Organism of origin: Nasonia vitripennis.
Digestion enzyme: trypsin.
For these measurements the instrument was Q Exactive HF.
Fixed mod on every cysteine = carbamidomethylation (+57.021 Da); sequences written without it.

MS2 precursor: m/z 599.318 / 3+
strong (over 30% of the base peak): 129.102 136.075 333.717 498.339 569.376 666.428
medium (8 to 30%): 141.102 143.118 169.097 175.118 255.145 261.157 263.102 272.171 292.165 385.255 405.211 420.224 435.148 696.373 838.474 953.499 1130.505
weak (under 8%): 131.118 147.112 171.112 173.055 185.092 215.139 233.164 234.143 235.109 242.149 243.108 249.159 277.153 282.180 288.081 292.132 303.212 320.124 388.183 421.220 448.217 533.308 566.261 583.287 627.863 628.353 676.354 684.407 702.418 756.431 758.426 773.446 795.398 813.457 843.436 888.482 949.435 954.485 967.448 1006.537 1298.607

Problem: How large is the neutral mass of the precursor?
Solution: 1794.932 Da, obtained as 3 × (m/z − 1.00728).

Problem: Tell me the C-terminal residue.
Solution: Arginine (R).

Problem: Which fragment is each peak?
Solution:
ion	m/z
Y immonium	136.08
internal PA-28	141.10
internal PA	169.10
internal DG	173.06
y1	175.12
internal LF-28	233.16
internal FD-28	235.11
internal YL-28	249.16
y2-17	255.15
internal LF	261.16
internal FD	263.10
y2	272.17
internal YL	277.15
internal PAI	282.18
internal DGD	288.08
b2	292.17
internal FDG	320.12
y6^2	333.72
y3	385.26
internal QYL	405.21
b3	420.22
internal FDGD	435.15
y4	498.34
internal KQYL	533.31
b4-17	566.26
y5	569.38
b4	583.29
y6	666.43
b5	696.37
y8	838.47
b6	843.44
y9	953.50
b9	1130.51
b11	1298.61

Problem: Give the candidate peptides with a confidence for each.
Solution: YKQYLFDGDPAIIPR
Confidence: 99%